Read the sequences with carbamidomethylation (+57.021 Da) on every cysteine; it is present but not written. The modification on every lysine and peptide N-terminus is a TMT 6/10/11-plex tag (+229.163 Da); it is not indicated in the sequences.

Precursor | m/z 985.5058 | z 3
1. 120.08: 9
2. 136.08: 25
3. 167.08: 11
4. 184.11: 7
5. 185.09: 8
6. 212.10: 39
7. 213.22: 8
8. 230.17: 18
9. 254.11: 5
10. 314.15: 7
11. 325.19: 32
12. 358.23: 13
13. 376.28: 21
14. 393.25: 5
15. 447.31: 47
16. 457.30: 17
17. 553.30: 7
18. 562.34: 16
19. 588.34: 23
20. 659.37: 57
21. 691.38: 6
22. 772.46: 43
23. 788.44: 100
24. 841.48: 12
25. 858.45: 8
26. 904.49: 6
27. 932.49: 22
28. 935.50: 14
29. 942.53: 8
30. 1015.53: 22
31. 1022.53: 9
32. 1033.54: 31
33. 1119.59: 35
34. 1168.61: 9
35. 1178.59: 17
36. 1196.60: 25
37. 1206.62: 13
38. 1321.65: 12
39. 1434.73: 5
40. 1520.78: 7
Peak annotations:
y1 376.28
y2 447.31
y3 562.34
y4 691.38
y5 788.44
y6 935.50
y7 1022.53
y8 1119.59
y9 1206.62
y10 1321.65
y11 1434.73
b1 358.23
b2 457.30
b3 588.34
b4 659.37
b5 772.46
b6 932.49
b7 1033.54
b8 1196.60
b11 1520.78
b7-H2O 1015.53
b8-H2O 1178.59
a6 904.49
a8 1168.61
int. SP-H2O 167.08
int. PN-CO 184.11
int. SP 185.09
int. PN 212.10
int. PNL 325.19
int. PNLLD 553.30
imm(F) 120.08
imm(Y) 136.08
intact tag 230.17
Assignment: QVMALCTYPNLLDSPSFPEDAK [0.99]
Elemental formula: C126[13C]8H210N28[15N]2O40S2
Calculated monoisotopic mass: 2953.4971 Da
Share of listed intensity explained: 93%
Backbone bonds with an ion: 19 of 21
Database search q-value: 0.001
Source protein: Alanine aminotransferase 2 (GPT2, Q8TD30)
Neutral mass: 2953.496 Da

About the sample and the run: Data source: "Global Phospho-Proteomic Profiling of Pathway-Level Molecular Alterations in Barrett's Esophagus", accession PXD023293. This sample is of Homo sapiens origin. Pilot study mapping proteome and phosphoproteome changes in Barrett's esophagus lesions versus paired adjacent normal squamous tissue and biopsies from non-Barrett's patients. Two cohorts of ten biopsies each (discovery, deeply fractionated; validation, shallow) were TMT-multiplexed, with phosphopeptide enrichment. Recorded for this sample: material: esophageal biopsy; multiplexed: Barrett's esophagus, paired adjacent normal and non-Barrett's control biopsies. Digestion of the proteins employed trypsin. The measurements were made on Q Exactive HF-X. Fragment peaks have been charge-reduced to 1+ wherever their charge could be determined.